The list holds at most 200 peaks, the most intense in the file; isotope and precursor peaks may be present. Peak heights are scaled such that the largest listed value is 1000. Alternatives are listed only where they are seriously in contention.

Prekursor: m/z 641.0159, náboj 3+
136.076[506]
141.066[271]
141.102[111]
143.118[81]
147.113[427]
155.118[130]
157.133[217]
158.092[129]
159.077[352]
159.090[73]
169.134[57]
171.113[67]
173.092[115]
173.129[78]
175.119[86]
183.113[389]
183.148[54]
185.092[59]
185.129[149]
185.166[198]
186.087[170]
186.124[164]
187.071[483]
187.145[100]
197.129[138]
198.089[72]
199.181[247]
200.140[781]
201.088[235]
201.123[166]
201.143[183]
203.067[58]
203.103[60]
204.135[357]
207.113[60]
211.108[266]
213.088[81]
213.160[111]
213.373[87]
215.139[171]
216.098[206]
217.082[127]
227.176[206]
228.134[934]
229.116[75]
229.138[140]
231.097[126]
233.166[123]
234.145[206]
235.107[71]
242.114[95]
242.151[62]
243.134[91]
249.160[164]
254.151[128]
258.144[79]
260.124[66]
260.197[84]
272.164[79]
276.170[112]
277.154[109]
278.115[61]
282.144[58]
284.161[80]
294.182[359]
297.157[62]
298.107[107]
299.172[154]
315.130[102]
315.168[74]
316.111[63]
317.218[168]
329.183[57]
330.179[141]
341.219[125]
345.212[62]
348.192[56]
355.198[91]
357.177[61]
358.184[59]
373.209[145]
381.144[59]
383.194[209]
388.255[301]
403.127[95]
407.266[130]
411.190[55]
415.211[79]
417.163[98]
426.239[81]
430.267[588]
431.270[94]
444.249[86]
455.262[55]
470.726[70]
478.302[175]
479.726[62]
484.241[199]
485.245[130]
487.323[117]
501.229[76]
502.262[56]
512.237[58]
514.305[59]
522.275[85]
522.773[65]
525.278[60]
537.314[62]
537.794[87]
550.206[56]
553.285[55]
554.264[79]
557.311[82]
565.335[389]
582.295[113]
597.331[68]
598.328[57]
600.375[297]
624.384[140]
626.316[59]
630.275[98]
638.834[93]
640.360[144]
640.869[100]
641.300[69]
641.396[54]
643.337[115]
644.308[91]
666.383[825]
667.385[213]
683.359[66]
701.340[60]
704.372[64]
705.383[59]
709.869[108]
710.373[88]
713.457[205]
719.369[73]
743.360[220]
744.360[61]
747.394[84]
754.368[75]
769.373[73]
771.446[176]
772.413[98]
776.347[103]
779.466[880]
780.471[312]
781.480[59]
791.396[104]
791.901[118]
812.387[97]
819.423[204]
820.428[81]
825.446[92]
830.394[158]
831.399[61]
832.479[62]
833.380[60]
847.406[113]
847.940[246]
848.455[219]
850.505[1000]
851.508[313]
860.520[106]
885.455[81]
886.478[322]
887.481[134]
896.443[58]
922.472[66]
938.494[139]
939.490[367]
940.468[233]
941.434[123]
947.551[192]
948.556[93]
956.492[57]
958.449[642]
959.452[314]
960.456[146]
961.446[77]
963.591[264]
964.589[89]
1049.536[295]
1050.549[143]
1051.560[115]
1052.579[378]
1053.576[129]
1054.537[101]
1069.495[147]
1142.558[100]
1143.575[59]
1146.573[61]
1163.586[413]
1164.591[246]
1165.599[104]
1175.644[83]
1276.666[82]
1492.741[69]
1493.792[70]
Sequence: GEEGKELSQLALTSAIFK
Probability correct: 99%
Next best: n/a
Chemical formula: C85H141N21O29; Matched intensity: 30%; Backbone bonds with an ion: 15 of 17; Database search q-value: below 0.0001; Order taken from the database: G1-E2, G4-K5
Annotation: 147.113 y1, 159.077 a2, 187.071 b2, 204.135 y3++, 242.114 b5-H2O++, 260.124 internal-TSA, 276.170 y2-H2O, 277.154 y2-NH3, 294.182 y2, 297.157 internal-EGK-H2O, 298.107 b3-H2O, 315.168 internal-EGK, 316.111 b3, 329.183 internal-LSQ, 373.209 internal-ALTS, 407.266 y3, 470.726 b9-H2O++, 478.302 y4, 479.726 b9++, 501.229 b5, 565.335 y5, 630.275 b6, 666.383 y6, 667.385 y6 isotope, 743.360 b7, 744.360 b7 isotope, 779.466 y7, 780.471 y7 isotope, 781.480 y7 2nd isotope, 812.387 b8-H2O, 830.394 b8, 831.399 b8 isotope, 850.505 y8, 851.508 y8 isotope, 958.449 b9, 959.452 b9 isotope, 960.456 b9 2nd isotope, 963.591 y9, 964.589 y9 isotope
Likely interfering peptide: NLINNLLSYSK (2+, m/z 639.86): 228.134 b2, 234.145 y2, 341.219 b3, 455.262 b4, 484.241 y4, 938.494 y8

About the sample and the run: The sample under study is from Maribacter sp. MAR_2009_72. The sample: strain: MAR_2009_72 (DSM 29384); material: cells; medium: HaHa_100V with 0.3 g/L casamino acids; treatment: galactose; dose: 2 g/L; time: harvest at OD600 0.25. The sample was digested using trypsin. Instrument: Q Exactive HF; fragmentation: HCD.